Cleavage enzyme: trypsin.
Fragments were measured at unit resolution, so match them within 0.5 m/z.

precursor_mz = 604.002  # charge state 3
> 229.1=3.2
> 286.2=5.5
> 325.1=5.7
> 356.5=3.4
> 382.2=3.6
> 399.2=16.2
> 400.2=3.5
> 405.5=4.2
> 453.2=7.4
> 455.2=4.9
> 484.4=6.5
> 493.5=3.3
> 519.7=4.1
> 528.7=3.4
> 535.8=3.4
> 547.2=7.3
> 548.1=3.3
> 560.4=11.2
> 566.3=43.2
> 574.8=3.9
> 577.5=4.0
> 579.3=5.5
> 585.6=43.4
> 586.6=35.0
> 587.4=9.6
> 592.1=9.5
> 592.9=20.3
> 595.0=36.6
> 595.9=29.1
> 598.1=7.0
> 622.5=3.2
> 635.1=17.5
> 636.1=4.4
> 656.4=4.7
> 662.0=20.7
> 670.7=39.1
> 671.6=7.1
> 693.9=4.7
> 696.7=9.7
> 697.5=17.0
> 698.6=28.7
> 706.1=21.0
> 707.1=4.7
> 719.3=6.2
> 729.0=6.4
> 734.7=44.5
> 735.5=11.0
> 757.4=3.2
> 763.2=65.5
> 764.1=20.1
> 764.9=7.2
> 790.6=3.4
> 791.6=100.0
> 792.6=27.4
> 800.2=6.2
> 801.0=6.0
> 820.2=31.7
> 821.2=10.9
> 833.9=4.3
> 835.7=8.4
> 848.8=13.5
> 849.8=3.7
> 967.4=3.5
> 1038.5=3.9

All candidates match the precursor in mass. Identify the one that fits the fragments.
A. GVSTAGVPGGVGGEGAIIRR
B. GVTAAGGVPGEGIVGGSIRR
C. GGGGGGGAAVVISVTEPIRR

The answer is C, GGGGGGGAAVVISVTEPIRR.

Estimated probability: 0.99
Labelled peaks: 229.1 [b4] | 286.2 [b5] | 325.1 [b6-H2O] | 382.2 [b7-H2O] | 453.2 [b8-H2O] | 566.3 [y18+++] | 585.6 [y10++] | 635.1 [y11++] | 670.7 [y12++] | 706.1 [y13++] | 734.7 [y14++] | 763.2 [y15++] | 791.6 [y16++] | 820.2 [y17++] | 848.8 [y18++]